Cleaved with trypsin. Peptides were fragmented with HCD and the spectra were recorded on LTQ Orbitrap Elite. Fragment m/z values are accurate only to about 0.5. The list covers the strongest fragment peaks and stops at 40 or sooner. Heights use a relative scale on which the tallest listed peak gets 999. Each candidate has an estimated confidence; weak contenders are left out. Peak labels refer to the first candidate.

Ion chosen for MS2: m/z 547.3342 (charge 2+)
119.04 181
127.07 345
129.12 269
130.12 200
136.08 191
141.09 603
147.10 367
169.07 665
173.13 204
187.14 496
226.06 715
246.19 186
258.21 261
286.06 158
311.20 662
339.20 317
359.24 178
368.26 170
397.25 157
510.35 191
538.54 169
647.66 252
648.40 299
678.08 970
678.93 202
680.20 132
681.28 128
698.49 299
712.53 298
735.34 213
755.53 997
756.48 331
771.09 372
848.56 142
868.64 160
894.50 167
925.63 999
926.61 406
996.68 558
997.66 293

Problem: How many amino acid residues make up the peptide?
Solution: 11 residues in total.

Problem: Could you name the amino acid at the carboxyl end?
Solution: It is lysine (K).

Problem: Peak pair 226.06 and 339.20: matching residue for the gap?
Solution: The gap comes to 113.14. The residue that fits is leucine or isoleucine (L/I), residue mass 113.08.

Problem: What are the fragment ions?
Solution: 147.10 [y1 +K]; 246.19 [y2 +V]; 359.24 [y3 +I]; 698.49 [y6 +PEI]; 755.53 [y7 +G]; 868.64 [y8 +I]; 925.63 [y9 +G]; 996.68 [y10 +A]; 169.07 [b2 +PA]; 226.06 [b3 +G]; 339.20 [b4 +I]; 735.34 [b8]; 848.56 [b9 +I]; 129.12 [y1-H2O]; 141.09 [a2]; 311.20 [a4]; 368.26 [a5]; 538.54 [precursor-H2O++]; 756.48 [y7 iso1]; 926.61 [y9 iso1]; 997.66 [y10 iso1]

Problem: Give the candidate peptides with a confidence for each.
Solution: PAGIGPEIIVK
Certainty: 0.99
Alternative assignments: none close

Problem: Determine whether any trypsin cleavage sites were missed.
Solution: Zero missed sites.

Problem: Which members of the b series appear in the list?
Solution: b2, b3, b4, b8 and b9.

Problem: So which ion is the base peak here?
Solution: Peak m/z 925.63 -> y9: the last 9 residues (GIGPEIIVK), charge 1+.